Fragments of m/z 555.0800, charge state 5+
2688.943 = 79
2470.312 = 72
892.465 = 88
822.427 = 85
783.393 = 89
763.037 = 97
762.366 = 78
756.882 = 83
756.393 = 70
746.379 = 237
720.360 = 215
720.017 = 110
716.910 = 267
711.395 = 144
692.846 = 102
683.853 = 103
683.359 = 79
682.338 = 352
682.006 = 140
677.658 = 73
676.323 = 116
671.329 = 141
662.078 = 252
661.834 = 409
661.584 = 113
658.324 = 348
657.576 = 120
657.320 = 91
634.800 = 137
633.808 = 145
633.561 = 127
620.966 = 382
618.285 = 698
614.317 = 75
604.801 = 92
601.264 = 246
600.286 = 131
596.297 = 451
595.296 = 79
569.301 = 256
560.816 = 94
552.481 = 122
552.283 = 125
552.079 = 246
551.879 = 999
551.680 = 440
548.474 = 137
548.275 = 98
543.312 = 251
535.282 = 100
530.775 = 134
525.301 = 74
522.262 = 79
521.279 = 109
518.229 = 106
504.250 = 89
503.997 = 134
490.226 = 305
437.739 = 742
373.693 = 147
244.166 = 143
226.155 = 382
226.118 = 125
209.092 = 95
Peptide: KLDKENAIDRAEQAEADKKQAEDR
Confidence: strong
Molecular formula: C113H191N37O44
Calculated monoisotopic mass: 2770.3846 Da
Intensity explained: 45%
Source protein: Tropomyosin beta chain (TPM2, P07951)
Location: 12-35
Species: Homo sapiens
Measured neutral mass: 2770.364 Da
Fragment ions: {"y4": 490.23, "y5": 618.29, "y6": 746.38, "y6++": 373.69, "y7++": 437.74, "y9++": 530.78, "y10++": 595.30, "y17+++": 658.32, "y18+++": 682.01, "y19+++": 720.02, "y20+++": 763.04, "b13++": 756.39, "y5-NH3": 601.26, "y9-NH3++": 522.26, "b12-H2O++": 683.36, "b12-NH3++": 683.85, "b14-NH3++": 783.39, "prec-NH3^5": 551.68, "prec-NH3^5 iso1": 551.88, "prec-NH3^5 iso2": 552.08, "prec-NH3^5 iso3": 552.28}

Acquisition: Sample source (organism): Homo sapiens. The sample: material: saphenous vein tissue; clinical group: normal saphenous vein; extract: 0.5 M NaCl extract. Fragmentation by HCD.